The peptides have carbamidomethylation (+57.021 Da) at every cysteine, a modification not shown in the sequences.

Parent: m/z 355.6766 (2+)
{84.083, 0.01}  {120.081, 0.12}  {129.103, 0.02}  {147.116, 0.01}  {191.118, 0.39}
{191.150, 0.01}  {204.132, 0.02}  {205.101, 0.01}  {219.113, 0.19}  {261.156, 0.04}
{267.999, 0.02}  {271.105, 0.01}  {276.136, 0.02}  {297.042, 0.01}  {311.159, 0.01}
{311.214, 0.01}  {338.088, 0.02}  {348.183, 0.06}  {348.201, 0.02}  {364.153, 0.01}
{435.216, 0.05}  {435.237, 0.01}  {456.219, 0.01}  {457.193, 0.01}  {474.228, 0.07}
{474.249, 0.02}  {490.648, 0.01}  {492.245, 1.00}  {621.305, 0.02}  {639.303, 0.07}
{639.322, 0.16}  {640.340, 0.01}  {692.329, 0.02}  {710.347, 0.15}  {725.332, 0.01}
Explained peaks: y2 204.132, y3 261.156, y4 348.183, y5 435.216, y6 492.245, y7 639.303, b2 219.113, b3 276.136, y1-H2O 129.103, y6-H2O 474.228, y7-H2O 621.305, a2 191.118, precursor 710.347, immonium F 120.081
Ranking:
1) AFGSSGGK - 99%
Formula: C30H47N9O11
Error: -1.2 ppm
Explained intensity: 83%
Backbone bonds with an ion: 6 of 7
Precursor neutral mass: 709.339 Da

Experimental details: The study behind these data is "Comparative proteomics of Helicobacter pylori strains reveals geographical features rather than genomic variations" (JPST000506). Conditions of this sample: organism: Helicobacter pylori. The enzyme used for digestion was trypsin.